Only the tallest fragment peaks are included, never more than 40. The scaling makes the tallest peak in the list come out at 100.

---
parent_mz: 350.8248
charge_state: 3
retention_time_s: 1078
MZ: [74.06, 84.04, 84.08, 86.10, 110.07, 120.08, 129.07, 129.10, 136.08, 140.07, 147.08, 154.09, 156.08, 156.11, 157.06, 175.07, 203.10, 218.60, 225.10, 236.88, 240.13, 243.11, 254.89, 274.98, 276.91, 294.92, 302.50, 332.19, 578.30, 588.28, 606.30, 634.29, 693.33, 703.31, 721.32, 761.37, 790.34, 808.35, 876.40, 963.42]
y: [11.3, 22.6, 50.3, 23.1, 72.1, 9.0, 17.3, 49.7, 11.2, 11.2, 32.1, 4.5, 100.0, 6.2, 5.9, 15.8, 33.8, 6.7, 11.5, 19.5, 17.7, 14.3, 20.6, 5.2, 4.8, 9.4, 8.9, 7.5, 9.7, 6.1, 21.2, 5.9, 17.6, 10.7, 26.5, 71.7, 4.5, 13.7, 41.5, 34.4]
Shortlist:
* SSDSRQFSH (confidence 0.99)
Bonds covered: 5 of 8
Source protein: ATP-dependent RNA helicase DDX18 (DDX18, Q9NVP1)
Precursor neutral mass: 1049.453 Da
Assigned peaks: y1 at 156.08, imm(H) at 110.07, y6 at 761.37, y7 at 876.40, y8 at 963.42, a2 at 147.08, imm(Q-NH3) at 84.04, b2 at 175.07, y2 at 243.11, b7 at 808.35, y2-H2O at 225.10, imm(F) at 120.08, b2-H2O at 157.06, b7-H2O at 790.34

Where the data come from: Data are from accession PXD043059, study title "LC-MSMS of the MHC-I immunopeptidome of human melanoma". Sample source (organism): Homo sapiens. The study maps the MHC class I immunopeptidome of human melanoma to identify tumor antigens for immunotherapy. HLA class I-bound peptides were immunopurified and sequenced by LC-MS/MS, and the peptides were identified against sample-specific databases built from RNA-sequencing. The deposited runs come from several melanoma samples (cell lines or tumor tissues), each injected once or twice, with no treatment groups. Conditions of this sample: extract: MHC class I immunoprecipitated peptides. These peptides were analyzed without prior protease digestion. For these measurements the instrument was orbitrap.